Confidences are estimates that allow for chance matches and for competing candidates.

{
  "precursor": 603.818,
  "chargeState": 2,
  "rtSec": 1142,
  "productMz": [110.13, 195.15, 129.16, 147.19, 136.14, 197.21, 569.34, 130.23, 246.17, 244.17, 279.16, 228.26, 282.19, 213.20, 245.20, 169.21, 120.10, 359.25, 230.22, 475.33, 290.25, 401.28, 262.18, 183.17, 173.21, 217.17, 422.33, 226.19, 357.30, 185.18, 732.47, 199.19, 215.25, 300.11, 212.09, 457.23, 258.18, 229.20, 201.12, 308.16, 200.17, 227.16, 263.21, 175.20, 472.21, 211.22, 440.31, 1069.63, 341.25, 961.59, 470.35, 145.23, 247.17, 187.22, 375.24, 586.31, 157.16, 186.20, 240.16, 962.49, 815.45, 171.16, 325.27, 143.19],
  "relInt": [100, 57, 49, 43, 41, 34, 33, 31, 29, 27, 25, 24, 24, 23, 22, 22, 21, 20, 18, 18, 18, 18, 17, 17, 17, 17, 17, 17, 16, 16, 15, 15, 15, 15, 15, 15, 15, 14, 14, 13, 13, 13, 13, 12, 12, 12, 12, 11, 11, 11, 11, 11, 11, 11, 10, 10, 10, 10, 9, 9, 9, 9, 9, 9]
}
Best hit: HGINFYTQVK (almost certain)
Modified residues: none
Formula: C56H83N15O15
Explained intensity: 35%
Cleavages seen: 8 of 9
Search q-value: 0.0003
Protein: Probable methylmalonate-semialdehyde/malonate-semialdehyde dehydrogenase [acylating], mitochondrial (409736, A0A7M7R454)
Observed mass: 1205.621 Da
Peak labels:
  120.10 imm. F
  129.16 y1-H2O
  136.14 imm. Y
  147.19 y1
  195.15 b2
  228.26 y2-H2O
  246.17 y2
  290.25 b3-H2O
  308.16 b3
  357.30 y3-NH3
  422.33 b4
  475.33 y4
  569.34 b5
  732.47 b6
  815.45 b7-H2O
  961.59 b8
  1069.63 y9

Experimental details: Sample from Apis mellifera. Sample conditions: material: hemocytes; extract: cell-surface tryptic shaving peptides. Digestion of the proteins employed trypsin. The mass spectrometer used was Orbitrap Exploris 240, with HCD as the fragmentation method. Expect fragment mass errors of up to 0.5 m/z.